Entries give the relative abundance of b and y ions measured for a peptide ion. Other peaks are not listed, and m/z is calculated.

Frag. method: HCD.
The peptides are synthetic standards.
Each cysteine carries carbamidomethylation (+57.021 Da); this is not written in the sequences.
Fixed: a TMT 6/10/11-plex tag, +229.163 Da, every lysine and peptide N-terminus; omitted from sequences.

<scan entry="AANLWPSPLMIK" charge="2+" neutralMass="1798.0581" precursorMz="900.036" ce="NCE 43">
<peaks>
<pt mz="301.207" intensity="27" assignment="b1"/>
<pt mz="372.244" intensity="28" assignment="b2"/>
<pt mz="376.276" intensity="36" assignment="y1"/>
<pt mz="486.287" intensity="100" assignment="b3"/>
<pt mz="489.360" intensity="19" assignment="y2"/>
<pt mz="599.371" intensity="48" assignment="b4"/>
<pt mz="620.400" intensity="15" assignment="y3"/>
<pt mz="733.484" intensity="3" assignment="y4"/>
<pt mz="785.451" intensity="13" assignment="b5"/>
<pt mz="830.537" intensity="16" assignment="y5"/>
<pt mz="917.569" intensity="4" assignment="y6"/>
<pt mz="969.536" intensity="1" assignment="b7"/>
<pt mz="1014.622" intensity="12" assignment="y7"/>
<pt mz="1200.701" intensity="1" assignment="y8"/>
</peaks>
</scan>

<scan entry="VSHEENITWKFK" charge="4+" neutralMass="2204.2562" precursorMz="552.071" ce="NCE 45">
<peaks>
<pt mz="277.168" intensity="57" assignment="b3(2+)"/>
<pt mz="329.239" intensity="43" assignment="b1"/>
<pt mz="341.690" intensity="45" assignment="b4(2+)"/>
<pt mz="376.276" intensity="24" assignment="y1"/>
<pt mz="406.211" intensity="28" assignment="b5(2+)"/>
<pt mz="416.271" intensity="100" assignment="b2"/>
<pt mz="440.805" intensity="14" assignment="y3(2+)"/>
<pt mz="463.232" intensity="17" assignment="b6(2+)"/>
<pt mz="523.344" intensity="34" assignment="y2"/>
<pt mz="533.844" intensity="17" assignment="y4(2+)"/>
<pt mz="553.330" intensity="48" assignment="b3"/>
<pt mz="584.368" intensity="23" assignment="y5(2+)"/>
<pt mz="640.910" intensity="4" assignment="y6(2+)"/>
<pt mz="682.372" intensity="10" assignment="b4"/>
<pt mz="697.932" intensity="3" assignment="y7(2+)"/>
<pt mz="762.453" intensity="2" assignment="y8(2+)"/>
<pt mz="811.415" intensity="5" assignment="b5"/>
<pt mz="880.602" intensity="4" assignment="y3"/>
<pt mz="925.458" intensity="6" assignment="b6"/>
<pt mz="1066.681" intensity="2" assignment="y4"/>
<pt mz="1167.729" intensity="2" assignment="y5"/>
</peaks>
</scan>

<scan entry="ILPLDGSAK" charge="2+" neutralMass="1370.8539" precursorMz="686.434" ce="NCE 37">
<peaks>
<pt mz="343.254" intensity="100" assignment="b1"/>
<pt mz="376.276" intensity="22" assignment="y1"/>
<pt mz="447.313" intensity="12" assignment="y2"/>
<pt mz="456.338" intensity="75" assignment="b2"/>
<pt mz="458.769" intensity="6" assignment="y7(2+)"/>
<pt mz="515.311" intensity="2" assignment="y8(2+)"/>
<pt mz="534.345" intensity="7" assignment="y3"/>
<pt mz="553.391" intensity="3" assignment="b3"/>
<pt mz="591.366" intensity="64" assignment="y4"/>
<pt mz="666.475" intensity="4" assignment="b4"/>
<pt mz="706.393" intensity="21" assignment="y5"/>
<pt mz="781.502" intensity="24" assignment="b5"/>
<pt mz="819.477" intensity="9" assignment="y6"/>
<pt mz="838.524" intensity="2" assignment="b6"/>
<pt mz="916.530" intensity="78" assignment="y7"/>
<pt mz="925.556" intensity="3" assignment="b7"/>
<pt mz="996.593" intensity="2" assignment="b8"/>
<pt mz="1029.614" intensity="22" assignment="y8"/>
</peaks>
</scan>

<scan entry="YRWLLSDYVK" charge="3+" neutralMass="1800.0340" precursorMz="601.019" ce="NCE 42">
<peaks>
<pt mz="275.171" intensity="17" assignment="b2(2+)"/>
<pt mz="368.211" intensity="7" assignment="b3(2+)"/>
<pt mz="376.276" intensity="100" assignment="y1"/>
<pt mz="393.234" intensity="5" assignment="b1"/>
<pt mz="424.753" intensity="9" assignment="b4(2+)"/>
<pt mz="475.344" intensity="35" assignment="y2"/>
<pt mz="481.295" intensity="6" assignment="b5(2+)"/>
<pt mz="524.811" intensity="4" assignment="b6(2+)"/>
<pt mz="533.821" intensity="4" assignment="y7(2+)"/>
<pt mz="549.335" intensity="7" assignment="b2"/>
<pt mz="582.324" intensity="76" assignment="b7(2+)"/>
<pt mz="638.407" intensity="29" assignment="y3"/>
<pt mz="663.856" intensity="8" assignment="b8(2+)"/>
<pt mz="704.911" intensity="2" assignment="y9(2+)"/>
<pt mz="713.390" intensity="2" assignment="b9(2+)"/>
<pt mz="735.414" intensity="2" assignment="b3"/>
<pt mz="753.434" intensity="10" assignment="y4"/>
<pt mz="840.466" intensity="18" assignment="y5"/>
<pt mz="848.498" intensity="4" assignment="b4"/>
<pt mz="953.551" intensity="6" assignment="y6"/>
<pt mz="961.582" intensity="2" assignment="b5"/>
<pt mz="1066.635" intensity="2" assignment="y7"/>
<pt mz="1163.641" intensity="19" assignment="b7"/>
<pt mz="1252.714" intensity="2" assignment="y8"/>
<pt mz="1326.704" intensity="3" assignment="b8"/>
</peaks>
</scan>

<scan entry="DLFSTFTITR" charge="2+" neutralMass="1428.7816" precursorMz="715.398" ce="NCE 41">
<peaks>
<pt mz="175.119" intensity="67" assignment="y1"/>
<pt mz="276.167" intensity="14" assignment="y2"/>
<pt mz="345.197" intensity="100" assignment="b1"/>
<pt mz="389.251" intensity="8" assignment="y3"/>
<pt mz="458.281" intensity="44" assignment="b2"/>
<pt mz="490.298" intensity="7" assignment="y4"/>
<pt mz="605.350" intensity="37" assignment="b3"/>
<pt mz="637.367" intensity="7" assignment="y5"/>
<pt mz="692.382" intensity="31" assignment="b4"/>
<pt mz="738.414" intensity="6" assignment="y6"/>
<pt mz="793.429" intensity="41" assignment="b5"/>
<pt mz="825.446" intensity="13" assignment="y7"/>
<pt mz="940.498" intensity="16" assignment="b6"/>
<pt mz="972.515" intensity="14" assignment="y8"/>
<pt mz="1041.545" intensity="18" assignment="b7"/>
<pt mz="1085.599" intensity="31" assignment="y9"/>
</peaks>
</scan>

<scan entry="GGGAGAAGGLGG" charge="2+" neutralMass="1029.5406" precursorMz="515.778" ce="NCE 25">
<peaks>
<pt mz="133.061" intensity="3" assignment="y2"/>
<pt mz="246.145" intensity="7" assignment="y3"/>
<pt mz="303.166" intensity="2" assignment="y4"/>
<pt mz="360.188" intensity="5" assignment="y5"/>
<pt mz="431.225" intensity="3" assignment="y6"/>
<pt mz="472.272" intensity="3" assignment="b4"/>
<pt mz="529.293" intensity="3" assignment="b5"/>
<pt mz="600.330" intensity="18" assignment="b6"/>
<pt mz="671.367" intensity="17" assignment="b7"/>
<pt mz="728.389" intensity="9" assignment="b8"/>
<pt mz="785.410" intensity="100" assignment="b9"/>
<pt mz="898.494" intensity="3" assignment="b10"/>
</peaks>
</scan>

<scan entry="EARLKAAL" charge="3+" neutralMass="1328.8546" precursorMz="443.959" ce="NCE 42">
<peaks>
<pt mz="132.102" intensity="59" assignment="y1"/>
<pt mz="203.139" intensity="33" assignment="y2"/>
<pt mz="293.679" intensity="57" assignment="b3(2+)"/>
<pt mz="350.221" intensity="5" assignment="b4(2+)"/>
<pt mz="359.213" intensity="100" assignment="b1"/>
<pt mz="486.332" intensity="82" assignment="y7(2+)"/>
<pt mz="528.850" intensity="3" assignment="b5(2+)"/>
<pt mz="564.369" intensity="7" assignment="b6(2+)"/>
<pt mz="631.434" intensity="33" assignment="y4"/>
<pt mz="699.435" intensity="44" assignment="b4"/>
<pt mz="744.518" intensity="15" assignment="y5"/>
</peaks>
</scan>

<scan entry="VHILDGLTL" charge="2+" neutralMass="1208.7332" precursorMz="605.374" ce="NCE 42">
<peaks>
<pt mz="132.102" intensity="6" assignment="y1"/>
<pt mz="233.150" intensity="16" assignment="y2"/>
<pt mz="329.239" intensity="18" assignment="b1"/>
<pt mz="346.736" intensity="4" assignment="b4(2+)"/>
<pt mz="404.250" intensity="17" assignment="b5(2+)"/>
<pt mz="432.761" intensity="18" assignment="b6(2+)"/>
<pt mz="466.298" intensity="100" assignment="b2"/>
<pt mz="579.382" intensity="26" assignment="b3"/>
<pt mz="692.466" intensity="5" assignment="b4"/>
<pt mz="807.493" intensity="8" assignment="b5"/>
<pt mz="864.514" intensity="10" assignment="b6"/>
</peaks>
</scan>